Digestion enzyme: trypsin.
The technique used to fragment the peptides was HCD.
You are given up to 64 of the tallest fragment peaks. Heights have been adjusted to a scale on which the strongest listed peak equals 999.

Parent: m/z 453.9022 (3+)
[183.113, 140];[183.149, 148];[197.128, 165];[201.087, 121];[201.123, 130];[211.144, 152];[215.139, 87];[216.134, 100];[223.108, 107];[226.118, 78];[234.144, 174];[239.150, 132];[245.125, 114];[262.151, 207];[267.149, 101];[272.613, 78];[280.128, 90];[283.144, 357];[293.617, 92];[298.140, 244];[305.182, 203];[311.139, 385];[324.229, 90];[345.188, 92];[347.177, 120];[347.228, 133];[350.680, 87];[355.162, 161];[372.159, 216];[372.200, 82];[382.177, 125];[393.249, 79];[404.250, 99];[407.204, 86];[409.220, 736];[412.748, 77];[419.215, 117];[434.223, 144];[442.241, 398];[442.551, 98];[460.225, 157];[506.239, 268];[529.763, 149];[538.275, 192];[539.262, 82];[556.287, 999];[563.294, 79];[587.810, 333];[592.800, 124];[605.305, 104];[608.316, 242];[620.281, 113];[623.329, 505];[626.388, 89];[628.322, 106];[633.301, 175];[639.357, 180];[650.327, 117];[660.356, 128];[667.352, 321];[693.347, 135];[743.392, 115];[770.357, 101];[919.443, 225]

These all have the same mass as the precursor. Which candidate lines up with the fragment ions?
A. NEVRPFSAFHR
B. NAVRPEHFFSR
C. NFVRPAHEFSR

(B)
Ion matches (b and y): 3 for A, 11 for B and 3 for C.

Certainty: 99%
Annotation: y2 262.151 | y3 409.220 | y4 556.287 | y5 693.347 | y5^2 347.177 | y7 919.443 | y7^2 460.225 | y8^2 538.275 | y9^2 587.810 | y10^2 623.329 | b6 667.352 | y2-NH3 245.125 | y4-NH3 539.262 | y8-NH3^2 529.763 | b3-H2O 267.149 | b6-NH3 650.327 | a6 639.357 | int FFS 382.177